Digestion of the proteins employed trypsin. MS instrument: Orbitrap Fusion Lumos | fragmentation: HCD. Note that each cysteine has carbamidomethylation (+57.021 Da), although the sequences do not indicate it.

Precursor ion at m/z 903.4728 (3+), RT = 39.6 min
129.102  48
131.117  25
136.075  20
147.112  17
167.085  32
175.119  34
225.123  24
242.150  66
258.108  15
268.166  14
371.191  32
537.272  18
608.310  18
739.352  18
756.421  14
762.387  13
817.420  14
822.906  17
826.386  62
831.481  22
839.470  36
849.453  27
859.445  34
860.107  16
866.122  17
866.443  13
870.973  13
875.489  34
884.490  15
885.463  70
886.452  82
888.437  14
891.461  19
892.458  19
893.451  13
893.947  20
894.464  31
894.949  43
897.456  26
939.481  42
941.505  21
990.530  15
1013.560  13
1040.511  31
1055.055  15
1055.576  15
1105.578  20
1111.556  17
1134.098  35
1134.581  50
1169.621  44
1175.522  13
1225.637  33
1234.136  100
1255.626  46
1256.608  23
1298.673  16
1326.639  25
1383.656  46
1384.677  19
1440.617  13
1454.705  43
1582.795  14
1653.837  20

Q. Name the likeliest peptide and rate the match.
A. IQEAGTEVVKAKAGAGSATLSMAYAGAR
Match probability: 0.99

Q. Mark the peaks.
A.
m/z 175.119: y1
m/z 537.272: y5
m/z 608.310: y6
m/z 739.352: y7
m/z 826.386: y8
m/z 939.481: y9
m/z 1040.511: y10
m/z 1111.556: y11
m/z 1255.626: y13
m/z 1326.639: y14
m/z 1383.656: y15
m/z 1454.705: y16
m/z 1582.795: y17
m/z 1653.837: y18
m/z 891.461: y19 2+
m/z 990.530: y21 2+
m/z 1055.055: y22 2+
m/z 1105.578: y23 2+
m/z 1134.098: y24 2+
m/z 1169.621: y25 2+
m/z 1234.136: y26 2+
m/z 242.150: b2
m/z 371.191: b3
m/z 1055.576: b10
m/z 885.463: b19 2+
m/z 1225.637: y26-NH3 2+
m/z 225.123: b2-NH3
m/z 897.456: precursor-H2O 3+
m/z 258.108: QE internal
m/z 136.075: immonium Y

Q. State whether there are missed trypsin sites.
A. The sequence shows 2: after K10 and K12.

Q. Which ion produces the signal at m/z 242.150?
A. m/z: 242.150 | Ion: b2 | Description: the first 2 residues (IQ), charge 1+

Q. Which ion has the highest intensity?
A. m/z 1234.136 = y26 2+; the last 26 residues (EAGTEVVKAKAGAGSATLSMAYAGAR), charge 2+.

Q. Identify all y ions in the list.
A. y1, y5, y6, y7, y8, y9, y10, y11, y13, y14, y15, y16, y17, y18, y19, y21, y22, y23, y24, y25 and y26.